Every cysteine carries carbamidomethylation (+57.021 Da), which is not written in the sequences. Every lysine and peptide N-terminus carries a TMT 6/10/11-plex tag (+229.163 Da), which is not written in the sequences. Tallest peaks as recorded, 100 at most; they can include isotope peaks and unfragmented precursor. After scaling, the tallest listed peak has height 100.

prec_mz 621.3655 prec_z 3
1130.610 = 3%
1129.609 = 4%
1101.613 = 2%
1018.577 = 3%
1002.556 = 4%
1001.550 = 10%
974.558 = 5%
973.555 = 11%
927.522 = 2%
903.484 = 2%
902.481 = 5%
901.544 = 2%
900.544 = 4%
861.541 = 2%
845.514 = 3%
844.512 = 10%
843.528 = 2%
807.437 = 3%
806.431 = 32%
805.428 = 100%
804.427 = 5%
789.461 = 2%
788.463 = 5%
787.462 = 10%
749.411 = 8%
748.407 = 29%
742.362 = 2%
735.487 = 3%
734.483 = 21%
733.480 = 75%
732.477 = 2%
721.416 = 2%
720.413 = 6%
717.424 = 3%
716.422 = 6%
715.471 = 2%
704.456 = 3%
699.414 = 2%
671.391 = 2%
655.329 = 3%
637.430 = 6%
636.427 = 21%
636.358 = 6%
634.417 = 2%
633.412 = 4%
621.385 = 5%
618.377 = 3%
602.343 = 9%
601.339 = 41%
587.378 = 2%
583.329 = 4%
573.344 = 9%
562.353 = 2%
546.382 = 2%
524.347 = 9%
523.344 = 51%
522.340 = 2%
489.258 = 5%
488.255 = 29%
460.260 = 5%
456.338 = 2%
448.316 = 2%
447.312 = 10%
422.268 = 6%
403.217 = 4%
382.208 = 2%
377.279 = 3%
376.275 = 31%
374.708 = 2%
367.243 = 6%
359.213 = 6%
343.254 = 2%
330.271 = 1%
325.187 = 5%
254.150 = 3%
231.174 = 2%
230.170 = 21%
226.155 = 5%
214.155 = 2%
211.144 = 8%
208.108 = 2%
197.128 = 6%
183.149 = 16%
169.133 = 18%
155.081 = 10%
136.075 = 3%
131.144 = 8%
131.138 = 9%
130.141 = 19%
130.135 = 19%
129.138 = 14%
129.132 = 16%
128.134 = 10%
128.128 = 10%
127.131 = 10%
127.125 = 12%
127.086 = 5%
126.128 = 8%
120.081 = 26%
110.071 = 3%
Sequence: EEIFGPVQPLFK
Est. probability: 0.99
Modified residues: only the fixed ones
Molecular formula: C84[13C]8H142N16[15N]2O22
Matched intensity: 87%
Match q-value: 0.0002
Source protein: Aldehyde dehydrogenase X, mitochondrial (Aldh1b1, Q9CZS1)
Protein's organism: Mus musculus
Residues the ladder does not order: none
Labelled peaks:
b5 805.43
y4 733.48
y2 523.34
b3 601.34
b5 iso1 806.43
y1 376.28
b4 748.41
b2 488.26
imm F 120.08
y4 iso1 734.48
y3 636.43
intact tag 230.17
reporter ion 130.14
reporter ion 130.14
internal PV-28 169.13
reporter ion 129.13
internal PL-28 183.15
reporter ion 129.14
reporter ion 127.13
a7 973.56
b7 1001.55
internal GP 155.08
reporter ion 128.13
y5-17 844.51
reporter ion 127.13
reporter ion 128.13
y2 iso1 524.35
a3 573.34
reporter ion 131.14
b3 iso1 602.34
b4 iso1 749.41
reporter ion 126.13
reporter ion 131.14
internal PL 211.14
internal PV 197.13
y3 iso1 637.43
a4 720.41
b1 359.21
y4^2 367.24
a7 iso1 974.56
b2 iso1 489.26
internal GP-28 127.09
b6 902.48
internal PVQ 325.19
a2 460.26
b7 iso1 1002.56
b8 1129.61
b3-18 583.33
y5-17 iso1 845.51
b5 iso2 807.44
internal GPV 254.15
y1 iso1 377.28
y4 iso2 735.49
b8 iso1 1130.61
y5 861.54
internal GPVQ 382.21
b6 iso1 903.48
intact tag iso1 231.17
a8 1101.61
y4-18 715.47
a4 iso1 721.42

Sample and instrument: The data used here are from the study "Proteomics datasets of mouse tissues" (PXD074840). The analysed material came from Mus musculus. The protease used was trypsin. The instrument in this experiment was Orbitrap Exploris 240; ions were fragmented by HCD.